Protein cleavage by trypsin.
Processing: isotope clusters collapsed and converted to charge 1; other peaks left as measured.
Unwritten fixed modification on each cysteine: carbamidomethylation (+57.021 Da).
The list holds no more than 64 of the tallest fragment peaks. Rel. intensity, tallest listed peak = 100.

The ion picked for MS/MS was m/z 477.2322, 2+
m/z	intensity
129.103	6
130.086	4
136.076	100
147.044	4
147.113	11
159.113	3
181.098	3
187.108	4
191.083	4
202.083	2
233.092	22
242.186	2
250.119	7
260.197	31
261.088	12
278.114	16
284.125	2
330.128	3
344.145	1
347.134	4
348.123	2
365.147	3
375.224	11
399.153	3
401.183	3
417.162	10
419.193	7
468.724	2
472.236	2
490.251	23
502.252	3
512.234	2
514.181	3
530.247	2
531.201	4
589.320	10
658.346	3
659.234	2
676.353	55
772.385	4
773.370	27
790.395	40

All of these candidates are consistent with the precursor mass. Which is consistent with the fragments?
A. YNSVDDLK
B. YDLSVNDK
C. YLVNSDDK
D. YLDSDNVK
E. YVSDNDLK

A, that is, YNSVDDLK. Count the b and y ions that match: 9 for A, 2 for B, 2 for C, 2 for D and 4 for E.

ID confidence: 0.99
Assigned peaks:
mz,ion
136.08,immonium Y
676.35,y6+
790.40,y7+
260.20,y2+
773.37,y7-NH3+
490.25,y4+
278.11,b2+
261.09,b2-NH3+
147.11,y1+
375.22,y3+
417.16,SVDD internal
589.32,y5+
250.12,a2+
129.10,y1-H2O+
130.09,y1-NH3+
772.39,y7-H2O+
187.11,SV internal
347.13,b3-H2O+
159.11,SV-CO internal
330.13,VDD internal
658.35,y6-H2O+
365.15,b3+
242.19,y2-H2O+
348.12,b3-NH3+
202.08,NS internal
472.24,y4-H2O+
468.72,parent-NH3++
344.15,DDL internal